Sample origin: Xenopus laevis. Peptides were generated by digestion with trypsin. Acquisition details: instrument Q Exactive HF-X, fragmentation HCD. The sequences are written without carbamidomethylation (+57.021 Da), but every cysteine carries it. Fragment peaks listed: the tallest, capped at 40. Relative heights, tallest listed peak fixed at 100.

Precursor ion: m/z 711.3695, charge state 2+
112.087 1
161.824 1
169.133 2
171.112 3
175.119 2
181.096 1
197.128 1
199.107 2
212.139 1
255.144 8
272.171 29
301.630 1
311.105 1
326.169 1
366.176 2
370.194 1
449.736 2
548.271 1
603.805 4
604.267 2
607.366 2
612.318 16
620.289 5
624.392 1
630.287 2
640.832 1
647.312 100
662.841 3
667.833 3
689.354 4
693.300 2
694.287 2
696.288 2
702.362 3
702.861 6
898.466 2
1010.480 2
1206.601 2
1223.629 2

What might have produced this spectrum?
PTPVENCPVRPR
Chance of being right: 99%

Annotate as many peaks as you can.
112.087,imm(R-NH3)
171.112,a(2)
175.119,y(1)
181.096,b(2)-H2O
199.107,b(2)
255.144,y(2)-NH3
272.171,y(2)
326.169,internal-PVE
449.736,y(7)++
603.805,y(10)-NH3++
607.366,y(5)-NH3
612.318,y(10)++
624.392,y(5)
662.841,y(11)++
702.362,prec-H2O++
702.861,prec-NH3++
898.466,y(7)
1010.480,y(8)-NH3
1206.601,y(10)-NH3
1223.629,y(10)

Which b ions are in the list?
b2.

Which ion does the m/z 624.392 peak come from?
m/z 624.392 = y(5); the last 5 residues (PVRPR), charge 1+.

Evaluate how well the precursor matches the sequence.
Theory gives m/z 711.3695; the error is then 0.0 ppm.